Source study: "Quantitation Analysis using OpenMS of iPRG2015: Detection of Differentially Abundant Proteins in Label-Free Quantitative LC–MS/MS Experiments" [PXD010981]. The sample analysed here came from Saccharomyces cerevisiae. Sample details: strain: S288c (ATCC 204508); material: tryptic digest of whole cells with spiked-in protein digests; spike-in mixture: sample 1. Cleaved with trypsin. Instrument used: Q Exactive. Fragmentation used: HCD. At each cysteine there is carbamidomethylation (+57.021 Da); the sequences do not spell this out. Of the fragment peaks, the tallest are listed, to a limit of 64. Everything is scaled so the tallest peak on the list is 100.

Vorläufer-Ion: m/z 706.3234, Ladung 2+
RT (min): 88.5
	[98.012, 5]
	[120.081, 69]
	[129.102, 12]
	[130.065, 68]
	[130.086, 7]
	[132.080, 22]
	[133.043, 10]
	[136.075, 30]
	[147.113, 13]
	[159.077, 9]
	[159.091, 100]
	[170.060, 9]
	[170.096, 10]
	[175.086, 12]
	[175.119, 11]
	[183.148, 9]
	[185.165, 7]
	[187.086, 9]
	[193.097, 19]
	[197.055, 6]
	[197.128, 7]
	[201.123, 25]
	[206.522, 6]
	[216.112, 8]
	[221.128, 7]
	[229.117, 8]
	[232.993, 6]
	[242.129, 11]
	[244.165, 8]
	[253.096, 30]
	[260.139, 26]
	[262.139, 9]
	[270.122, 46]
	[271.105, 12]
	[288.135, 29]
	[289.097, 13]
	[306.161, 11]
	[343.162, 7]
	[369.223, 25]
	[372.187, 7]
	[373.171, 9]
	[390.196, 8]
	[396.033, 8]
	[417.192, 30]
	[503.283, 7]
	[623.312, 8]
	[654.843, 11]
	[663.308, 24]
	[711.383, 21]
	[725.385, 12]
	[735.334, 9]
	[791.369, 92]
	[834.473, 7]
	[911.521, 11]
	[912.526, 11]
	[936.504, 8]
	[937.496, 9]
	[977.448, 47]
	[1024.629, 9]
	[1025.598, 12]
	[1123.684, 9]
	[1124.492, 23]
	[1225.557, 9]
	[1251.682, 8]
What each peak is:
y1 +K 147.113
y2 +D 262.139
y3 +Q 390.196
y4 +L 503.283
y5 +C 663.308
y7 +GA 791.369
y8 +W 977.448
y10 +TF 1225.557
b2 +WT 288.135
y1-H2O 129.102
y1-NH3 130.086
y3-H2O 372.187
y3-NH3 373.171
b2-H2O 270.122
b3-H2O 417.192
a2 260.139
GAC internal 289.097
imm. F 120.081
imm. C(cam) 133.043
imm. W 159.091
Candidate peptides:
1) WTFWGACLQDK: 0.99
Monoisotopic mass: 1410.6391 Da | Precursor mass error: -4.8 ppm | Explained intensity: 50% | Bonds covered: 9 of 10 | Source protein: Protein SUR7 (SUR7, P54003) | Position in protein: 60-70 | Taxon: Saccharomyces cerevisiae